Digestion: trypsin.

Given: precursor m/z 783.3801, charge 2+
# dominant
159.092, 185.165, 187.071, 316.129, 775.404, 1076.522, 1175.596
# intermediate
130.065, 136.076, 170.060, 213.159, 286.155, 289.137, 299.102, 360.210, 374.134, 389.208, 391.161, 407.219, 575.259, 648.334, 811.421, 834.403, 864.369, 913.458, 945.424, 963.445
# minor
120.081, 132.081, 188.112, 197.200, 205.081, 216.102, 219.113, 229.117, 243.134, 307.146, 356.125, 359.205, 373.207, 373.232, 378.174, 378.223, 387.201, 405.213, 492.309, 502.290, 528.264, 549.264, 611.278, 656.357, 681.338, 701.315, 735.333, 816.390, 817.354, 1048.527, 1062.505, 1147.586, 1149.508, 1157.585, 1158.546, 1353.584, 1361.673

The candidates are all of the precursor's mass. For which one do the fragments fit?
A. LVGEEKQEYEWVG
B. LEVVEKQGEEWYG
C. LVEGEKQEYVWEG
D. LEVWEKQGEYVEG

Candidate C. In terms of matched b and y ions, the counts are 6 for A, 1 for B, 11 for C and 4 for D.

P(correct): 0.99
Identified fragments:
m/z 159.09: imm(W)
m/z 1175.60: b10
m/z 185.17: a2
m/z 187.07: y2-H2O
m/z 316.13: int WE
m/z 1076.52: b9
m/z 575.26: y9-H2O++
m/z 391.16: y3
m/z 213.16: b2
m/z 913.46: b8
m/z 136.08: imm(Y)
m/z 286.16: int VW
m/z 205.08: y2
m/z 1157.59: b10-H2O
m/z 528.26: b5
m/z 1149.51: y9-H2O
m/z 1361.67: b11
m/z 229.12: int VE
m/z 656.36: b6
m/z 681.34: b11++
m/z 549.26: int KQEY
m/z 1353.58: y11
m/z 1048.53: a9